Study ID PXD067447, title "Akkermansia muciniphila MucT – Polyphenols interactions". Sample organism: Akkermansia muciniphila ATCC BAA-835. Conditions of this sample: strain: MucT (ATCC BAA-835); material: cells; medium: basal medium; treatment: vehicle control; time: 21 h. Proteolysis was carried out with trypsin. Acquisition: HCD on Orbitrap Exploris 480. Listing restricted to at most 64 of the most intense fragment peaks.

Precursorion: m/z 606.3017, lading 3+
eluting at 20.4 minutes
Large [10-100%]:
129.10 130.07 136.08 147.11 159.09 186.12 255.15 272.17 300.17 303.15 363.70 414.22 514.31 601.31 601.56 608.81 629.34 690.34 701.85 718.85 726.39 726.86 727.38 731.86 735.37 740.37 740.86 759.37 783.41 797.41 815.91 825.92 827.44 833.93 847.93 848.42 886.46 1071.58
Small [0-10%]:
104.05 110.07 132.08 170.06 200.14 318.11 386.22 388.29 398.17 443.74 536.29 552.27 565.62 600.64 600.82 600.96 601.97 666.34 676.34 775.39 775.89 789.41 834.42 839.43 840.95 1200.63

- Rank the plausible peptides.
  WLDAMEGKPGNDDLKK
Assignment confidence: 0.99

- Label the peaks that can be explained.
  147.11: y1 +K, 388.29: y3 +LK, 789.41: y7, 886.46: y8 +P, 443.74: y8(2+), 1071.58: y10 +GK, 536.29: y10(2+), 1200.63: y11 +E, 600.82: y11(2+), 666.34: y12(2+) +M, 701.85: y13(2+) +A, 759.37: y14(2+) +D, 815.91: y15(2+) +L, 300.17: b2 +WL, 129.10: y1-H2O, 601.31: y5-NH3, 272.17: a2, 318.11: int(DAM), 104.05: immonium M, 159.09: immonium W
Probable co-eluting peptide: SRNPEAYRELYTITPDKNPR/4 at m/z 605.81, with 386.22: y3, 514.31: y4, 629.34: y5, 726.39: y6, 827.44: y7